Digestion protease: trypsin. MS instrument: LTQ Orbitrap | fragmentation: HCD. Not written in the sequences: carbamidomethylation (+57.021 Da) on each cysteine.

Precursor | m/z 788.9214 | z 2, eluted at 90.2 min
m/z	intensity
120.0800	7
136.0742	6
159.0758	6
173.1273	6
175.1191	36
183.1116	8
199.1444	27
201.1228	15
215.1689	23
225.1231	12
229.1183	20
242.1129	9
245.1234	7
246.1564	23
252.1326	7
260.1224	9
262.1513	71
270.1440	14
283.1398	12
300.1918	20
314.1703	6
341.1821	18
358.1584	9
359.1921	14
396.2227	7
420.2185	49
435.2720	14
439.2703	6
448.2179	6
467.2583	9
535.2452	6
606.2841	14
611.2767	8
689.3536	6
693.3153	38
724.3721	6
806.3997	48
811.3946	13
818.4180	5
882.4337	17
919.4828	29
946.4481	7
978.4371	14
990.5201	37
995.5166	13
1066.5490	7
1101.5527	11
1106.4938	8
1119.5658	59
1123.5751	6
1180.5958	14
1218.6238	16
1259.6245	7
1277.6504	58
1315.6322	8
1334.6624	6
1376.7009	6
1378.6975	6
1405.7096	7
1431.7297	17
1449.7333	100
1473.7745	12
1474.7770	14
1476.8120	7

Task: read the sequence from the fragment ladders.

The precursor sits at m/z 788.9214 with charge 2+, so the neutral mass is 1575.828 Da.

Starting from water plus a proton (19.018), the y series reads from the C-terminus:
y1 175.1191: +156.1013 = R
y2 262.1513: +87.0322 = S
y? 611.2767: +349.1254 = maybe W + Y; order not shown
y? 811.3946: +200.1179 = maybe L/I + S, or T + V; order not shown
y? 882.4337: +71.0391 = A
y? 995.5166: +113.0829 = L/I
y? 1066.5490: +71.0324 = A
y? 1123.5751: +57.0261 = G
y? 1180.5958: +57.0207 = G
y? 1277.6504: +97.0546 = P
y? 1378.6975: +101.0471 = T
y? 1449.7333: +71.0358 = A
Gap between the last y ion and the whole peptide (MH+): 127.10 = V with the terminal +28.03

b ions read from the N-terminal end; the starting point is a proton (1.007):
b2 199.1444: +198.1371 = perhaps V + V
b3 300.1918: +101.0474 = T

What the steps support is (+28.03)-VATPGGALA[200.1179][349.1254]SR; they leave the rest open. Mass does not tell L from I, so L stands for either.

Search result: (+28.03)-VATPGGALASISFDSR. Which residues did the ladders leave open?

SI weighs 200.116, for the gap of 200.1179.
SFD weighs 349.127, for the gap of 349.1254.
Calculated mass 1575.826 Da; observed 1575.828 Da.

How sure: fairly high, 90%
Annotation: 120.08 imm(F), 175.12 y_1, 199.14 b_2, 245.12 y_2-NH3, 252.13 int(ATP-H2O), 262.15 y_2, 270.14 int(ATP), 283.14 int(PGGA), 300.19 b_3, 359.19 int(ASIS), 396.22 int(PGGAL), 467.26 int(PGGALA), 611.28 y_5, 811.39 y_7, 882.43 y_8, 995.52 y_9, 1066.55 y_10, 1123.58 y_11, 1180.60 y_12, 1277.65 y_13, 1378.70 y_14, 1431.73 y_15-H2O, 1449.73 y_15